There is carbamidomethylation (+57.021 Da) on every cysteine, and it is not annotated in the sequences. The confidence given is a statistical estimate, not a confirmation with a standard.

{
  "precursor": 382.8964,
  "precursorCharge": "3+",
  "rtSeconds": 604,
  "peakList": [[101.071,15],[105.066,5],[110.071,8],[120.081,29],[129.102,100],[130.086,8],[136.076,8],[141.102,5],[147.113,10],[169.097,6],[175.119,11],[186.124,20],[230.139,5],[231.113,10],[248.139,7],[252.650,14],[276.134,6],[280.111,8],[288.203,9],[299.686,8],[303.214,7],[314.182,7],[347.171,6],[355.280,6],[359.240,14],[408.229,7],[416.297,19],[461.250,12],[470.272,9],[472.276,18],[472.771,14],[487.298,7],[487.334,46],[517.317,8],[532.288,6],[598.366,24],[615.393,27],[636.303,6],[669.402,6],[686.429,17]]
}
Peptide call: GKQFAQALRK - 99%
PTMs: none; Chemical formula: C51H87N17O13; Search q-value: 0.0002; Neutral mass: 1145.667 Da; Residues the ladder does not order: G1-K2
Peak labels: immonium Q (101.071); immonium F (120.081); y1-H2O (129.102); y1-NH3 (130.086); y1 (147.113); b2-NH3 (169.097); b2 (186.124); int. QF-CO (248.139); int. QF (276.134); y5-NH3++ (299.686); y2 (303.214); b3 (314.182); int. QFA (347.171); y3 (416.297); b4 (461.250); y8-NH3++ (472.771); y4 (487.334); b5 (532.288); y5-NH3 (598.366); y5 (615.393); y6-NH3 (669.402); y6 (686.429)

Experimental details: The biological source of the sample is Homo sapiens. The digesting enzyme was trypsin. Mass spectrometer Q Exactive, fragmentation HCD.